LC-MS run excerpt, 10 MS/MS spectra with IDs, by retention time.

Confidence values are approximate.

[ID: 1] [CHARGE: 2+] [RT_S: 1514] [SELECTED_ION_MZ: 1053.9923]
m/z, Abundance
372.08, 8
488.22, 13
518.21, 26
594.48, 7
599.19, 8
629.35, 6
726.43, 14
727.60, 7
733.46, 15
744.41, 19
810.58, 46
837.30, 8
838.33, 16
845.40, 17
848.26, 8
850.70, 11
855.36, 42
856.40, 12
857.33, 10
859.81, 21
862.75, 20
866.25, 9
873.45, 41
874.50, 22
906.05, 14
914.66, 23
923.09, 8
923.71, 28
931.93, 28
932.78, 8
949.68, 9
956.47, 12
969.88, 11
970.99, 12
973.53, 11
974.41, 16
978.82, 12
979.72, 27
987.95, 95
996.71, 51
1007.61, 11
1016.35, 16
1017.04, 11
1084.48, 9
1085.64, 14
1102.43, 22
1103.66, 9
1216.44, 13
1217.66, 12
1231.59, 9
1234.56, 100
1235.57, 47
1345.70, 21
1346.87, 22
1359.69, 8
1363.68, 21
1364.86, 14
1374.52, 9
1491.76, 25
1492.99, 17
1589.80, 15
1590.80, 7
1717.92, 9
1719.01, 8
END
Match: DENEKKEPTSSESKKQEGG (very strong, 99%)
Peak labels:
y5 518.21
y7 733.46
y12 1234.56
y13 1363.68
y14 1491.76
y15++ 810.58
y17++ 931.93
y18++ 996.71
b4 488.22
b6 744.41
b7 873.45
b12 1374.52
b14 1589.80
b15 1717.92
b17++ 987.95
y6-NH3 629.35
y13-H2O 1345.70
b5-NH3 599.19
b6-H2O 726.43
b7-H2O 855.36
a7 or y8-NH3 845.40
b6-H2O 13C 727.60
b7 13C 874.50
y12 13C 1235.57
y13 13C 1364.86
b14 13C 1590.80
b15 13C 1719.01

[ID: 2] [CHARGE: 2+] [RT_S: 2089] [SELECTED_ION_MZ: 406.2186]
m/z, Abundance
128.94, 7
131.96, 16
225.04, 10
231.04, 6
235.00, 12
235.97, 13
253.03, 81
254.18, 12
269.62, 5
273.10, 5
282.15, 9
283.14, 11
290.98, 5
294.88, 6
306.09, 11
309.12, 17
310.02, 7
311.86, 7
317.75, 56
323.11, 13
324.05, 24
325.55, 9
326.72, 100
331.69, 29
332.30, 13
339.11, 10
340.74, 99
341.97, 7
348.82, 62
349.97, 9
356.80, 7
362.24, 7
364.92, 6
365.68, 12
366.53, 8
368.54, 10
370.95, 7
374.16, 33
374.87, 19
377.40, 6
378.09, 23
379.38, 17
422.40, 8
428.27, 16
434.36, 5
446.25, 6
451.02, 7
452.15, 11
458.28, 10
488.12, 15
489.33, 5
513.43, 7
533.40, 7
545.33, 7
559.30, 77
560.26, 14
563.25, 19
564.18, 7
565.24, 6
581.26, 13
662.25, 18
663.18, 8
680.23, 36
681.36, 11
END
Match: DHAKEVL (very strong, 99%)
Peak labels:
y1 131.96
y2 231.04
y4 488.12
y5 559.30
y6++ 348.82
b2 253.03
b3 324.05
b4 452.15
b5 581.26
b6 680.23
b6++ 340.74
b2-H2O 235.00
b3-H2O 306.09
b5-H2O 563.25
b6-H2O 662.25
a2 225.04
y5 13C 560.26
b6 13C 681.36

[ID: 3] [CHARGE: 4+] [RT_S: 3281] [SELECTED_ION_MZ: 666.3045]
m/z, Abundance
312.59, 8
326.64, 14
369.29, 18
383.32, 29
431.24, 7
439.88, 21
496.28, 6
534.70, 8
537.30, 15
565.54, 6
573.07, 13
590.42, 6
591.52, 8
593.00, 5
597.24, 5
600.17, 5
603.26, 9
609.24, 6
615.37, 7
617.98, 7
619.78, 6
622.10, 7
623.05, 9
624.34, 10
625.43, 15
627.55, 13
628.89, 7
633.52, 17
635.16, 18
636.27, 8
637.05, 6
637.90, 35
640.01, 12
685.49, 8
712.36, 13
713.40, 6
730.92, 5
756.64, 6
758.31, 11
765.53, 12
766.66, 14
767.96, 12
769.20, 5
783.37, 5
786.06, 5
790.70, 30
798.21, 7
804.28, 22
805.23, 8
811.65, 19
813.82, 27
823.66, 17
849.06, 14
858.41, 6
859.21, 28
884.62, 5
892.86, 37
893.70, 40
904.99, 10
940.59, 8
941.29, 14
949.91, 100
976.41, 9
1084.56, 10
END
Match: DERNHILYSNRSAC[Carbamidomethyl]YASEKDYA (very strong, 99%)
Peak labels:
y4 496.28
y5 625.43
y6 712.36
y7 783.37
y13++ 767.96
y14++ 811.65
y15++ 892.86
y16++ 949.91
b5++ 326.64
b7++ 439.88
b14++ 859.21
b14+++ 573.07
b16++ 976.41
b20+++ 804.28
b5-NH3 635.16
b15+++ or y16-H2O+++ 627.55
b5-NH3 13C 636.27
y6 13C 713.40

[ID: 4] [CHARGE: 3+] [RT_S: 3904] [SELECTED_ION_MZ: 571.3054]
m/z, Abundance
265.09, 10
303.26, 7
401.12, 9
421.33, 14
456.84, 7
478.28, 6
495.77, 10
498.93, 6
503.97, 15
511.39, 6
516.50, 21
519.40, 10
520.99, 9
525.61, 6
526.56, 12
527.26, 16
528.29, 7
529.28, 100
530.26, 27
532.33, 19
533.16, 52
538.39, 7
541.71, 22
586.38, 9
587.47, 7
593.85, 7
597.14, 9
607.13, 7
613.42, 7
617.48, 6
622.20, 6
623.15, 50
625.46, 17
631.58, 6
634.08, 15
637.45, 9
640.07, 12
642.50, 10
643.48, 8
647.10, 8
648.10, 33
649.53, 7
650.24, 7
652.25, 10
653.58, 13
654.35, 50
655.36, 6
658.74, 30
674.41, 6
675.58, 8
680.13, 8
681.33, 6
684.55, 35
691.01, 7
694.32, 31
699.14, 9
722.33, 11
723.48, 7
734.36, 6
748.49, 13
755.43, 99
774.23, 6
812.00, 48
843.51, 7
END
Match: DTKTYLFGGSIPERK (very strong, 99%)
Peak labels:
y2 303.26
y4 529.28
y5 642.50
y8 843.51
y9++ 495.77
y11++ 634.08
y12++ 684.55
y13++ 748.49
y14+++ 533.16
b6 722.33
y4-H2O 511.39
y4 13C 530.26

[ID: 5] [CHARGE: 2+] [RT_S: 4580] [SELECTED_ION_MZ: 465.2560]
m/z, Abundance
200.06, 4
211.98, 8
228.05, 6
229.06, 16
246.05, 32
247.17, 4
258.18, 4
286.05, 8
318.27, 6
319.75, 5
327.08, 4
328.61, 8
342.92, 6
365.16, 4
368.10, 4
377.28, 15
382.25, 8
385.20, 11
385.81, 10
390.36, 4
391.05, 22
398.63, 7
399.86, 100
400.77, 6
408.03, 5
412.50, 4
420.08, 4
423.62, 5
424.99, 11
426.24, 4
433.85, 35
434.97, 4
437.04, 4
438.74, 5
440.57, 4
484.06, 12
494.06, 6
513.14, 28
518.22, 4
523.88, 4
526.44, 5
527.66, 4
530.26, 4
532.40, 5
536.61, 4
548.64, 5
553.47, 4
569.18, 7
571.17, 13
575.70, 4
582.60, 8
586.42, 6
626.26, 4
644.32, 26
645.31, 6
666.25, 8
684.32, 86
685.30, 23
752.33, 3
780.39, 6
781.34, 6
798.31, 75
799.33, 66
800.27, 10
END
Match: DGIREINI (very strong, 99%)
Peak labels:
y2 246.05
y5 644.32
b3 286.05
b5 571.17
b6 684.32
b7 798.31
b7++ 399.86
y2-H2O 228.05
y2-NH3 229.06
y5-H2O 626.26
b6-H2O 666.25
b7-H2O 780.39
b7-NH3 781.34
y5 13C 645.31
b6 13C 685.30

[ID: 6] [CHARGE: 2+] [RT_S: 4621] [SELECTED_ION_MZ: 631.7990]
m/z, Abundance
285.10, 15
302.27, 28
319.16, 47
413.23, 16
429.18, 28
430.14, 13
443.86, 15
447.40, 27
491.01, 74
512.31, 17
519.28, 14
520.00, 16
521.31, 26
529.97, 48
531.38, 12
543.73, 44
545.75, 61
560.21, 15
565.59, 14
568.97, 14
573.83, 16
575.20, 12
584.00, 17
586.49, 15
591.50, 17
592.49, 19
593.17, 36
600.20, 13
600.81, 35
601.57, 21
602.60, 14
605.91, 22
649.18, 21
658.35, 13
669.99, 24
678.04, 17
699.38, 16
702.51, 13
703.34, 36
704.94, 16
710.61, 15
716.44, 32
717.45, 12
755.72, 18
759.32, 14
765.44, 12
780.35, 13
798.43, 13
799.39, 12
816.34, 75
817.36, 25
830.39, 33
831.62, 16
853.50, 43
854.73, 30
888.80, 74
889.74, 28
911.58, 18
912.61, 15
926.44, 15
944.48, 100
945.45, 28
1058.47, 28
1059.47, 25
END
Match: DGPYNRIQNW (very strong, 99%)
Peak labels:
y2 319.16
y4 560.21
y5 716.44
y6 830.39
y8++ 545.75
b6 703.34
b7 816.34
b8 944.48
b9 1058.47
b9++ 529.97
y3-H2O 429.18
y5-NH3 699.38
b7-H2O 798.43
b8-H2O 926.44
a5 519.28
y5 13C 717.45
b7 13C 817.36
b8 13C 945.45

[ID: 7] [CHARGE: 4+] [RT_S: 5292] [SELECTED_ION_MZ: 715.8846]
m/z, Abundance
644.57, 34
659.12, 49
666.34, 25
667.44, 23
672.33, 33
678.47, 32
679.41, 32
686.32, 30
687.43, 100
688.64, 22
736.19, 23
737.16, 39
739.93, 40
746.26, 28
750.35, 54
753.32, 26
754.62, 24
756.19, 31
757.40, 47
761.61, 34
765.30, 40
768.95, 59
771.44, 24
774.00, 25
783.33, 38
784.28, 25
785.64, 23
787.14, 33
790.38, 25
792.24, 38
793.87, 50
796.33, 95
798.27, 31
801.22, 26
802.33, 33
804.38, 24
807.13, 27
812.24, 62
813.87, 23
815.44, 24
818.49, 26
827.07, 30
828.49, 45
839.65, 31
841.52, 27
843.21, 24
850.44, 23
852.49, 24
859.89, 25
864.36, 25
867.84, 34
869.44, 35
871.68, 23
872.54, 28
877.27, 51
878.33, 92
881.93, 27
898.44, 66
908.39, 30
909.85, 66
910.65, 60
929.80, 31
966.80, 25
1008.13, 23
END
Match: DLGGGRKQGAALEEYGTDLTALAKQGKL (very strong, 99%)
Peak labels:
y7 757.40
y8 828.49
y15++ 804.38
b18++ 909.85
b7-H2O 666.34
y14++ or b22+++ 739.93
b17++ or b9-NH3 852.49
b9 or y16++ 869.44

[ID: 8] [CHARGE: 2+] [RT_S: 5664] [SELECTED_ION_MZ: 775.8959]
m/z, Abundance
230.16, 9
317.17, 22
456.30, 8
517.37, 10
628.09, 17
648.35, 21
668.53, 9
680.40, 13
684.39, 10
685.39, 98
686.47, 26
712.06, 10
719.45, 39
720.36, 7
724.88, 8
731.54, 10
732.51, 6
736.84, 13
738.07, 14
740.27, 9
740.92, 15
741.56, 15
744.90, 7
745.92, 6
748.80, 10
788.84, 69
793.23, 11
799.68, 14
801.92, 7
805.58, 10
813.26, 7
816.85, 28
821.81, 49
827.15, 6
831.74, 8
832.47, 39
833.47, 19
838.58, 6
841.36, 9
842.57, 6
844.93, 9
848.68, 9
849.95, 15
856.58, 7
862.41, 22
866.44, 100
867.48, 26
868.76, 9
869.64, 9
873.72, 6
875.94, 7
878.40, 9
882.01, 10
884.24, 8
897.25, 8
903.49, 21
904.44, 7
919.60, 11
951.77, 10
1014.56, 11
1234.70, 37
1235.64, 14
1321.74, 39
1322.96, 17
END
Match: DAYKGIAFPTAVSPN (strong, 90%)
Peak labels:
y2 230.16
y3 317.17
y7 685.39
y8 832.47
y9 903.49
b6 648.35
b7 719.45
b8 866.44
b12 1234.70
b13 1321.74
b5-H2O 517.37
a8 838.58
y7 13C 686.47
b7 13C 720.36
y8 13C 833.47
b8 13C 867.48
y9 13C 904.44
b12 13C 1235.64

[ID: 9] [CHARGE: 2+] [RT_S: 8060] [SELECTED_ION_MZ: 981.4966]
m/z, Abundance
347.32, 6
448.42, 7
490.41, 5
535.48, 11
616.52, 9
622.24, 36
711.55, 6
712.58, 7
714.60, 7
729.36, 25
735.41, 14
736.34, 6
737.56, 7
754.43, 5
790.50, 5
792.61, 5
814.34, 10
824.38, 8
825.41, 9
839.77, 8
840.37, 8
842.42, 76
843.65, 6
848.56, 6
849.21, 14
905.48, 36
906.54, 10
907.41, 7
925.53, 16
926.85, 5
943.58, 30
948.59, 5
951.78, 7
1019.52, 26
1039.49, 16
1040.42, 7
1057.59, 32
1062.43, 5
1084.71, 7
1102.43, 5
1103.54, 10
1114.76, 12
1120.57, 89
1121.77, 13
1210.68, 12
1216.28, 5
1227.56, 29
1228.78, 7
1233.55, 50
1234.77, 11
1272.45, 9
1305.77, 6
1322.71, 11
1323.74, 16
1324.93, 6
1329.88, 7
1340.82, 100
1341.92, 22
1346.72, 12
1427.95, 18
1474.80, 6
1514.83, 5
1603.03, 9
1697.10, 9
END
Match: DMIQQLLTNGLISSTVDN (very strong, 99%)
Peak labels:
y3 347.32
y4 448.42
y6 622.24
y7 735.41
y8 848.56
y9 905.48
y10 1019.52
y11 1120.57
y12 1233.55
y13 1346.72
y14 1474.80
y15 1603.03
b6 729.36
b7 842.42
b8 943.58
b9 1057.59
b11 1227.56
b12 1340.82
b14 1514.83
y11-H2O 1102.43
y11-NH3 1103.54
b7-H2O 824.38
b7-NH3 825.41
b8-H2O 925.53
b9-H2O 1039.49
b11-NH3 1210.68
b12-H2O 1322.71
b12-NH3 1323.74
y7 13C 736.34
y9 13C 906.54
b9-H2O 13C 1040.42
b12-NH3 13C 1324.93
b12 13C 1341.92

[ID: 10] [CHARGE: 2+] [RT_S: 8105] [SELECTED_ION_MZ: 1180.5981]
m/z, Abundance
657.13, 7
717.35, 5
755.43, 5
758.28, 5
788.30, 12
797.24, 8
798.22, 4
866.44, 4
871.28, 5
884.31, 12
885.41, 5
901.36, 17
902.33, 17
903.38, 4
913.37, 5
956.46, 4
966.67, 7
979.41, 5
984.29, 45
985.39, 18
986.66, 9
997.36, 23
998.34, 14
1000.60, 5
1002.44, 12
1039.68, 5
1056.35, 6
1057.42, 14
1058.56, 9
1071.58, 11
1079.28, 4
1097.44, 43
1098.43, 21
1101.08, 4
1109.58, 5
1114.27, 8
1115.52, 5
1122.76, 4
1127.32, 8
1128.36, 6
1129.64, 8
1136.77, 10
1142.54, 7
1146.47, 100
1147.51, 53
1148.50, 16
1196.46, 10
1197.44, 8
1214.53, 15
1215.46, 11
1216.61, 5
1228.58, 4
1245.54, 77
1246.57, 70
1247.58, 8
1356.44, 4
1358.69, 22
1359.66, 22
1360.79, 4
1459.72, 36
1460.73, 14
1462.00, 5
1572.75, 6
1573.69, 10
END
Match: DDLMELALTIVPFFLTHNAEA (very strong, 99%)
Peak labels:
y7 755.43
y8 902.33
y10 1146.47
y11 1245.54
y12 1358.69
y13 1459.72
y14 1572.75
b6 717.35
b7 788.30
b8 901.36
b9 1002.44
b10 1115.52
b11 1214.53
b19++ 1071.58
y11-NH3 1228.58
b9-H2O 984.29
b10-H2O 1097.44
b11-H2O 1196.46
y8-H2O or b8-NH3 884.31
y8 13C 903.38
b9-H2O 13C 985.39
b10-H2O 13C 1098.43
y10 13C 1147.51
b11-H2O 13C 1197.44
b11 13C 1215.46
y11 13C 1246.57
y12 13C 1359.66
y13 13C 1460.73

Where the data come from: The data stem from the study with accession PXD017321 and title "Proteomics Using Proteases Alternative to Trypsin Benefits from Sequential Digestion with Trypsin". The biological source of the sample is Schizosaccharomyces pombe OY26. Sample conditions: strain: oy26; material: whole cell lysate; extract: in-gel digest with AspN. Digestion: Asp-N. Note that the data were acquired on LTQ Orbitrap Elite with CID fragmentation. Fragments were measured at unit resolution, so match them within 0.5 m/z.